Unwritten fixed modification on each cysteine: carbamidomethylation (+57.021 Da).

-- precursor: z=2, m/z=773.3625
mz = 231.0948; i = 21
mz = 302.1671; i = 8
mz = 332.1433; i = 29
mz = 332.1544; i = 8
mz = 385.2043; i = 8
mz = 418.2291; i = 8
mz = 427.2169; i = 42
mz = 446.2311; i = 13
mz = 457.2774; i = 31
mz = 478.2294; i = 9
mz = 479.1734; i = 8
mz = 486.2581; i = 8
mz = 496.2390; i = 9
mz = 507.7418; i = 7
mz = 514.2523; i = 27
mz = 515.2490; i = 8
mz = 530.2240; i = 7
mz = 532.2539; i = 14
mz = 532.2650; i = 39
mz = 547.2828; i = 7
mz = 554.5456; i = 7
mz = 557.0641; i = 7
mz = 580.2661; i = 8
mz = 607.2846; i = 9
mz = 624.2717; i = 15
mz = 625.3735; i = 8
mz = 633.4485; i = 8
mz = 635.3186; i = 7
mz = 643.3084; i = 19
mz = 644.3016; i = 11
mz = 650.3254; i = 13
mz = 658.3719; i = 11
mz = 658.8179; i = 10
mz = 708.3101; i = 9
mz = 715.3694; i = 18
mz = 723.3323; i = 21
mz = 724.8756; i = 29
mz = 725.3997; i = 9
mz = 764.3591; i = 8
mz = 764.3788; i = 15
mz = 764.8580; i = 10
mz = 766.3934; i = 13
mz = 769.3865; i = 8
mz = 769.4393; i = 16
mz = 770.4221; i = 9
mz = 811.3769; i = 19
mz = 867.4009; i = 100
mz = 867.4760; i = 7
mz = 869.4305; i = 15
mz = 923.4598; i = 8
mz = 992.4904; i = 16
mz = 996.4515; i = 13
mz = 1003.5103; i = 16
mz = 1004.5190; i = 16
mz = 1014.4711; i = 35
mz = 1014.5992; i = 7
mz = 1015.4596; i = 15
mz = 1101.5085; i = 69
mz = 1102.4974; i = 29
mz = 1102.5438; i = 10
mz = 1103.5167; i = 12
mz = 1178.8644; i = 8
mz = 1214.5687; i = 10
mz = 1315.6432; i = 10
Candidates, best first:
  TETISFGSVS[Phospho]PGGVK (99%)
Modifications: phosphorylation on S10
Elemental formula: C64H105N16O26P
Explained intensity: 51%
Backbone bonds with an ion: 8 of 14
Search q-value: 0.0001
Measured neutral mass: 1544.710 Da
Order taken from the database: T1-E2, G7-S8, P11-K15
Annotation:
* 867.4009 = y(9)
* 1101.5085 = y(11)
* 427.2169 = b(4)-H2O
* 532.2650 = b(5)
* 1014.4711 = y(10)
* 457.2774 = y(5)
* 332.1433 = b(3)
* 514.2523 = b(5)-H2O
* 723.3323 = y(7)
* 231.0948 = b(2)
* 1004.5190 = y(11)-H3PO4 13C
* 1003.5103 = y(11)-H3PO4
* 624.2717 = y(6)
* 996.4515 = y(10)-H2O
* 1315.6432 = y(13)
* 764.8580 = p-NH3++
* 1214.5687 = y(12)
* 625.3735 = y(7)-H3PO4
* 764.3591 = p-H2O++
* 507.7418 = y(10)++

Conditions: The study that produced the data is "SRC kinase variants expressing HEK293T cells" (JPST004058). Sample from Homo sapiens. Experimental condition: strain: HEK293T; material: cell lysate; extract: TiO2 phosphopeptide enrichment; genotype: GFP only (control). Proteins were proteolysed with trypsin.